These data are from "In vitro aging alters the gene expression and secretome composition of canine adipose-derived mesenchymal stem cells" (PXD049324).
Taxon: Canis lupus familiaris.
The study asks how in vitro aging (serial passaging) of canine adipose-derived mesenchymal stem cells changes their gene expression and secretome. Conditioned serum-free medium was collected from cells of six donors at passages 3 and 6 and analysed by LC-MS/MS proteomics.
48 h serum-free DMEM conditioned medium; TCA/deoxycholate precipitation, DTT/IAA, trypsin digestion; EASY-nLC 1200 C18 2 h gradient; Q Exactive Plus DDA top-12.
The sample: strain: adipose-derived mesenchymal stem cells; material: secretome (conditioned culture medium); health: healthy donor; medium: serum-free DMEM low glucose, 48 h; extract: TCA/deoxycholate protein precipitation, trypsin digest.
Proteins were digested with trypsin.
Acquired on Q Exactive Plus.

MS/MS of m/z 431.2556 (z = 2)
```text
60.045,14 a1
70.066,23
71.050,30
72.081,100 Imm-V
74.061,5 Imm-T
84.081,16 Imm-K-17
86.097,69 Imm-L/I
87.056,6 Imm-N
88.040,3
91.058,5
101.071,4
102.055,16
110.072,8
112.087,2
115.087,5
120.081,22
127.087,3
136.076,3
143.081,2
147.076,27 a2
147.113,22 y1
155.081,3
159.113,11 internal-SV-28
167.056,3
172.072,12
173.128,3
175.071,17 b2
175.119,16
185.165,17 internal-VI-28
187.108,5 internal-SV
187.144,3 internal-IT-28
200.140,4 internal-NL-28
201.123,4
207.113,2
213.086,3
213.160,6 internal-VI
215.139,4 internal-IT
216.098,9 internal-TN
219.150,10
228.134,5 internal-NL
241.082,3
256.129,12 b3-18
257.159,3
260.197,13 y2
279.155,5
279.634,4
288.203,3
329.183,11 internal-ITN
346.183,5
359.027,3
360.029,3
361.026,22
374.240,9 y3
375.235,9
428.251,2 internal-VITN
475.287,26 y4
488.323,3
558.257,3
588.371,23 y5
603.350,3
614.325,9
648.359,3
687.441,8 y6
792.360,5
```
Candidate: SSVITNLK (prob. 0.99)
Elemental formula: C37H68N10O13
Precursor mass error: -0.1 ppm
Backbone bonds with an ion: 6 of 7
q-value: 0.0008
From protein: Tenascin (TNC, A0A8I3NFV4)
Protein positions: 1583-1590
Precursor neutral mass: 860.497 Da